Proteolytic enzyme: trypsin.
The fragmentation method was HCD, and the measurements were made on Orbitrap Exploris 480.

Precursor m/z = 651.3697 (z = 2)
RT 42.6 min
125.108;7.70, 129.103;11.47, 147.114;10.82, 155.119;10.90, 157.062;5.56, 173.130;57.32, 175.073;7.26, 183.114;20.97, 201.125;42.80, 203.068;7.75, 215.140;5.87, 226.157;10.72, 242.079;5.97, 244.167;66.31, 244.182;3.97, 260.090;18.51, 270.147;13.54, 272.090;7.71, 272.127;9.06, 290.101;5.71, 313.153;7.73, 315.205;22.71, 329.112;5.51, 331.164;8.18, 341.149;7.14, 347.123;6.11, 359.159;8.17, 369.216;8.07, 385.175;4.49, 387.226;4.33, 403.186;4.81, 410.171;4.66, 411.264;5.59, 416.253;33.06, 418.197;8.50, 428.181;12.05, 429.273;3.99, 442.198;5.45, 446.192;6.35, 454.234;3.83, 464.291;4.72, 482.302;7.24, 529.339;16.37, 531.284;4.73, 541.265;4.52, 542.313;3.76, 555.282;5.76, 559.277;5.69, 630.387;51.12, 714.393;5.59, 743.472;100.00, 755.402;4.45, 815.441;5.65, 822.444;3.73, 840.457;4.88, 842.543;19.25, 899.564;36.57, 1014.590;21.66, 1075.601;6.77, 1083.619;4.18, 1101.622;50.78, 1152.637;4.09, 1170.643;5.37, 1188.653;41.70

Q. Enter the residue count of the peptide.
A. 13 residues long.

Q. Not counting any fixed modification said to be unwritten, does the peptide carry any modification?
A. No.

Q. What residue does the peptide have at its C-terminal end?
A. K (lysine).

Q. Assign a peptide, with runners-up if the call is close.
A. LSSDGVLTITAPK
Assignment confidence: very high, 99%

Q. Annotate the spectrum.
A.
- 129.10: y1-H2O
- 147.11: y1
- 157.06: internal SS-H2O
- 173.13: a2
- 175.07: internal SS
- 183.11: b2-H2O
- 201.13: b2
- 203.07: internal SD
- 215.14: internal LT
- 226.16: y2-H2O
- 242.08: internal SDG-H2O
- 244.17: y2
- 260.09: internal SDG
- 270.15: b3-H2O
- 272.09: internal SSD-H2O
- 272.13: internal DGV
- 290.10: internal SSD
- 315.21: y3
- 347.12: internal SSDG
- 359.16: internal SDGV
- 385.18: b4-H2O
- 387.23: internal TITA
- 403.19: b4
- 416.25: y4
- 429.27: internal LTIT
- 442.20: b5-H2O
- 529.34: y5
- 531.28: a6
- 541.27: b6-H2O
- 542.31: y11-H2O^2
- 559.28: b6
- 630.39: y6
- 743.47: y7
- 755.40: b8-H2O
- 842.54: y8
- 899.56: y9
- 1014.59: y10
- 1083.62: y11-H2O
- 1101.62: y11
- 1170.64: y12-H2O
- 1188.65: y12

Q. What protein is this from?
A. Protein lethal(2)essential for life-like (LOC113504786, A0A7E5WSA4), residues 138 to 150; the same sequence is also encoded elsewhere (other genes: 2).

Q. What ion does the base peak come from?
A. m/z: 743.472 | Ion: y7 | Description: the last 7 residues (LTITAPK), charge 1+

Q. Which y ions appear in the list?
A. y1, y2, y3, y4, y5, y6, y7, y8, y9, y10, y11 and y12.

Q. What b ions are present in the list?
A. b2, b4 and b6.